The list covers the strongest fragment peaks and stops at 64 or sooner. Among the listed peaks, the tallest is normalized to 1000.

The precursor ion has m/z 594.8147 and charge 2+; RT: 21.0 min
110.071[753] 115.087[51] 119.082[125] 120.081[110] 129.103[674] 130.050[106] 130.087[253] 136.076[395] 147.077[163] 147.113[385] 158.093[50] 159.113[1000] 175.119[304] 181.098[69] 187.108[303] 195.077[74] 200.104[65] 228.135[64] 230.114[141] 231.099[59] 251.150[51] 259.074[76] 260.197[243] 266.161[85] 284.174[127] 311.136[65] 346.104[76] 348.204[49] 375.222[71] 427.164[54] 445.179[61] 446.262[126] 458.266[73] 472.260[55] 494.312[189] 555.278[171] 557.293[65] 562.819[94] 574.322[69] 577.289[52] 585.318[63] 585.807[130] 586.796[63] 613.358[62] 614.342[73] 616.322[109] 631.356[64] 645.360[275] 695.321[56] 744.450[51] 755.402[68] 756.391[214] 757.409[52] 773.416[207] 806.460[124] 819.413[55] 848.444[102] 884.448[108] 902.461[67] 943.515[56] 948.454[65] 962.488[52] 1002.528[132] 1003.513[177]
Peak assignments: y1 = 147.113, y2 = 260.197, y3 = 375.222, y4 = 446.262, y5 = 574.322, y6 = 645.360, y7 = 773.416, y9 = 1002.528, b2 = 187.108, y1-H2O = 129.103, y1-NH3 = 130.087, y5-NH3 = 557.293, y7-H2O = 755.402, y7-NH3 = 756.391, y8-NH3 = 884.448, a2 = 159.113, prec-H2O++ = 585.807
Sequence: SVTQQAQADLK - 99%
Modified residues: none | Formula: C49H85N15O19 | Monoisotopic mass: 1187.6146 Da | Precursor mass error: +0.2 ppm | Explained intensity: 46% | Backbone bonds with an ion: 8 of 10 | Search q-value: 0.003 | Residues the ladder does not order: S1-V2, T3-Q4

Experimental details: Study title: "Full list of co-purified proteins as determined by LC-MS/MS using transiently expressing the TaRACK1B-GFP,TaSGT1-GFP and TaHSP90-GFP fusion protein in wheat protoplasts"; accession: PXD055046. Taxon: Triticum aestivum. Sample conditions: material: protoplasts; genotype: transient expression of TaSGT1-GFP; treatment: bait TaSGT1-GFP; time: 16 h after transfection; extract: immunoprecipitation eluate. The protease used was trypsin. Ion dissociation was performed by HCD.